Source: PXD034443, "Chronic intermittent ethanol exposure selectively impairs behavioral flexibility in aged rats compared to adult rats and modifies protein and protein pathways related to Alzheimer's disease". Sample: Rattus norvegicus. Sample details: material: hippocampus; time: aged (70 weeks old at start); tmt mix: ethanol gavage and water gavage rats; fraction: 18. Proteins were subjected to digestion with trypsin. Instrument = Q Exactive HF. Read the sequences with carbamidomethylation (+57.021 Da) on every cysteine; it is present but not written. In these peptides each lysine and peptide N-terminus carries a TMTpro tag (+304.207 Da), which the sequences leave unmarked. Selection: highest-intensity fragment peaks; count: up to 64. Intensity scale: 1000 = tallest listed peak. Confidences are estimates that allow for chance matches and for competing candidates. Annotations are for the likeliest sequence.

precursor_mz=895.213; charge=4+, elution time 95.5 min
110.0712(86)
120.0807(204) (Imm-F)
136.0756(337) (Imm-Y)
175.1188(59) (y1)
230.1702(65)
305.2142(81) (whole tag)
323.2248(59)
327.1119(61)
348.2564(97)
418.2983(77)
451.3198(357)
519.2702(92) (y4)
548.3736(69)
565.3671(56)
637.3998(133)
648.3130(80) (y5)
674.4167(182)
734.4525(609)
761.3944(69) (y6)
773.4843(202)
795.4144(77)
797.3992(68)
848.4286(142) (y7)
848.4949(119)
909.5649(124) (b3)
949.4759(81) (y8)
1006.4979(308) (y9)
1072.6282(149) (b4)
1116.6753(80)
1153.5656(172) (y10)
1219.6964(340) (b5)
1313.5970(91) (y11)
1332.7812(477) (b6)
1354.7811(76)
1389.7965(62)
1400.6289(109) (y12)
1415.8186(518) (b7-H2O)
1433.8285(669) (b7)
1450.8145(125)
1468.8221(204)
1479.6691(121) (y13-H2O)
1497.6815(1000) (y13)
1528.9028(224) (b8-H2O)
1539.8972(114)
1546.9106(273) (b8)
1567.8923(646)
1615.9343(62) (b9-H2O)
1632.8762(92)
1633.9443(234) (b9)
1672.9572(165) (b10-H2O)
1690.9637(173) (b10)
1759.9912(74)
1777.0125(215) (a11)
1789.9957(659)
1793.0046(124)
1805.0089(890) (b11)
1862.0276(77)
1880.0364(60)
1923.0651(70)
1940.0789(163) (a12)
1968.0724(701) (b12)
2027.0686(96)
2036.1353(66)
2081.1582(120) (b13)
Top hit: GKDYFLTISGNYLPSCFGTSLEALCR (confidence 0.98)
Modifications: only the fixed ones | Chemical formula: C148[13C]14H251N35[15N]4O47S2 | Calculated monoisotopic mass: 3576.8242 Da | Explained intensity: 63% | Backbone bonds with an ion: 21 of 25 | Measured neutral mass: 3576.823 Da | Residues whose order the peaks leave open: G1-D3, A23-C25